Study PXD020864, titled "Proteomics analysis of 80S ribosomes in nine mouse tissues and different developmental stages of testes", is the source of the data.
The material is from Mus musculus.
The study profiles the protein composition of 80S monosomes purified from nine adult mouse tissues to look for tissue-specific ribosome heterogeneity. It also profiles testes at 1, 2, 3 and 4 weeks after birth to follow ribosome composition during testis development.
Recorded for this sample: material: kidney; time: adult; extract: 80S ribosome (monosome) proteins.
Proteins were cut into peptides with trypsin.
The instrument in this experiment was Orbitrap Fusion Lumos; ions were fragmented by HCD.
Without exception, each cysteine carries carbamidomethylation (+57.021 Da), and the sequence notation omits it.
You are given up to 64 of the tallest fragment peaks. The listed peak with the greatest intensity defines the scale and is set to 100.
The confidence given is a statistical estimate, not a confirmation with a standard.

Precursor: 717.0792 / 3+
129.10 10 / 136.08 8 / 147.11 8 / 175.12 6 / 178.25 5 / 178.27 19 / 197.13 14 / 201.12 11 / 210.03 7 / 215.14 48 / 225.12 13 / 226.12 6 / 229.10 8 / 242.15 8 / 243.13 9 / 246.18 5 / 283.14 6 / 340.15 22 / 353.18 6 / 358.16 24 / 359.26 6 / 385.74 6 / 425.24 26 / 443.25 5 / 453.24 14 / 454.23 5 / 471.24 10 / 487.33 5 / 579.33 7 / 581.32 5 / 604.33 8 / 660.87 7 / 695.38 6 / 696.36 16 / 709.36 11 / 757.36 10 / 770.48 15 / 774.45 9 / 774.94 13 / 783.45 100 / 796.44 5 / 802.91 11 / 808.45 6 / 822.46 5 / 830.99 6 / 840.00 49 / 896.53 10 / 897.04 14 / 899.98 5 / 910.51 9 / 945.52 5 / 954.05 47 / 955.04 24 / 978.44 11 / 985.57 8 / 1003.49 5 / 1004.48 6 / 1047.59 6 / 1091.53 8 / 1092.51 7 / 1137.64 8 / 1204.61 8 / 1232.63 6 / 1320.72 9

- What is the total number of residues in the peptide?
  19 residues in total.

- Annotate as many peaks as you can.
  y_1 = 147.11, y_2 = 246.18, y_3 = 359.26, y_4 = 487.33, y_7 = 770.48, y_7++ = 385.74, y_9 = 985.57, y_14++ = 783.45, y_15++ = 840.00, y_16++ = 896.53, y_17++ = 954.05, b_2 = 243.13, b_3 = 358.16, b_4 = 471.24, y_1-H2O = 129.10, y_14-H2O++ = 774.45, y_14-NH3++ = 774.94, y_15-H2O++ = 830.99, b_2-H2O = 225.12, b_3-H2O = 340.15, b_4-H2O = 453.24, b_9-H2O = 1047.59, a_2 = 215.14, a_4 = 443.25, int QL = 242.15, y_16++ isotope = 897.04

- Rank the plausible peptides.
  EIDILPDRLVNTPSVQLVK (prob. 99%)